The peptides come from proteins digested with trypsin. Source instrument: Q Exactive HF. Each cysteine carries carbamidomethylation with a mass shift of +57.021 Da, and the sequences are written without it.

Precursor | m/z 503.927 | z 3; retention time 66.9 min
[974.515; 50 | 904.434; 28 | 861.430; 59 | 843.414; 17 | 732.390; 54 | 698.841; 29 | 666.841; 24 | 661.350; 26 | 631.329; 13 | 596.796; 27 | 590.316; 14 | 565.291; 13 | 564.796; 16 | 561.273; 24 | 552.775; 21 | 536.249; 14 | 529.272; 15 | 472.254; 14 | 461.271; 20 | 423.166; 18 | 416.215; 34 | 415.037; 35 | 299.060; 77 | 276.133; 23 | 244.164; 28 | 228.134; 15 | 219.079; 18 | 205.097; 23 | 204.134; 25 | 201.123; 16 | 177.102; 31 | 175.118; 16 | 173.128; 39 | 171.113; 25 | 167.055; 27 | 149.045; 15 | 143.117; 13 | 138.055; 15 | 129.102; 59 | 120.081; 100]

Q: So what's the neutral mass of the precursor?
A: 1508.759 Da, from (m/z − 1.00728) × 3.

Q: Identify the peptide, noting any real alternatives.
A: IGFAM[Oxidation]IEAAEKEGK, 99%

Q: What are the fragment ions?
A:
- 120.081: Imm-F
- 129.102: y1-H2O
- 143.117: a2
- 171.113: b2
- 177.102: int(GF-CO)
- 204.134: y2
- 205.097: int(GF)
- 219.079: int(AM[Oxidation])
- 276.133: int(GFA)
- 423.166: int(GFAM[Oxidation])
- 461.271: y4
- 472.254: b5-CH4SO
- 536.249: b5
- 561.273: y10^2
- 564.796: y11-CH4SO^2
- 590.316: y5
- 596.796: y11^2
- 631.329: b6-H2O
- 661.350: y6
- 666.841: y13-CH4SO^2
- 698.841: y13^2
- 732.390: y7
- 843.414: y8-H2O
- 861.430: y8
- 974.515: y9

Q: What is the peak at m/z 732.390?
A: m/z 732.390 represents y7, namely the last 7 residues (AAEKEGK), charge 1+.

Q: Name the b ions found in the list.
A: b2 and b5.